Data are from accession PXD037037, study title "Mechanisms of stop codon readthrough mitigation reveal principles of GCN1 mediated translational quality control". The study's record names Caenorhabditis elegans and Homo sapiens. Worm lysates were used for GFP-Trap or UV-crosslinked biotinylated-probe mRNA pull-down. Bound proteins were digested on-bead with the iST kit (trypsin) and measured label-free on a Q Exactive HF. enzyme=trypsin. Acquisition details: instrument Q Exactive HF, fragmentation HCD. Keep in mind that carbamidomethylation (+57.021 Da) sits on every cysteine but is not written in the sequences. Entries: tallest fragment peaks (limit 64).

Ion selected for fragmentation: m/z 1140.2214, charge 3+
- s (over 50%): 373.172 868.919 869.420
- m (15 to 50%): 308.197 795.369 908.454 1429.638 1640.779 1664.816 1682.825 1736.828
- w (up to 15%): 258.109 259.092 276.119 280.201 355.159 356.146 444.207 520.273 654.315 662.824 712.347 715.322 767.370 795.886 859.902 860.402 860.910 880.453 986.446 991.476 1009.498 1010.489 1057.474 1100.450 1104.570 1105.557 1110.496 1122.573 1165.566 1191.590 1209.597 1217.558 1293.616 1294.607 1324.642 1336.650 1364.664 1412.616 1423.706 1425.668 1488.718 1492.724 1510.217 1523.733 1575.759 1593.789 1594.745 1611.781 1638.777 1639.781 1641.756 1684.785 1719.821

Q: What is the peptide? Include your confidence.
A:
1. LTNAEEHLTISDVSTAPPIPDTMRQEQAPQE, 99%

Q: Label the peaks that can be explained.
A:
- y(15)++ iso1, 869.42
- y(15)++, 868.92
- y(3), 373.17
- y(12), 1429.64
- y(15), 1736.83
- PPI internal, 308.20
- b(16), 1682.83
- b(8), 908.45
- b(7), 795.37
- y(14) iso1, 1640.78
- b(16)-H2O, 1664.82
- b(12), 1324.64
- b(12)++, 662.82
- y(14), 1639.78
- b(9), 1009.50
- b(10)-H2O, 1104.57
- y(4), 444.21
- y(10), 1217.56
- b(13), 1423.71
- b(10), 1122.57
- b(15)-H2O, 1593.79
- b(9)-H2O, 991.48
- y(15)-NH3++ iso1, 860.91
- y(3)-NH3, 356.15
- b(10)-NH3, 1105.56
- y(15)-NH3++, 860.40
- y(2), 276.12
- b(12)-NH3++, 654.32
- PPIPD internal, 520.27
- b(15)-NH3, 1594.75
- b(15), 1611.78
- a(7), 767.37
- y(27)++, 1510.22
- y(12)++, 715.32
- b(28)++, 1523.73
- b(14)-H2O, 1492.72
- y(2)-H2O, 258.11
- b(11)-H2O, 1191.59
- y(2)-NH3, 259.09
- y(15)-H2O++, 859.90
- b(11), 1209.60
- y(15)-NH3, 1719.82
- a(8), 880.45
- y(12)-NH3, 1412.62
- b(13)++, 712.35
- y(3)-H2O, 355.16

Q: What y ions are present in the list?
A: y2, y3, y4, y10, y12, y14, y15 and y27.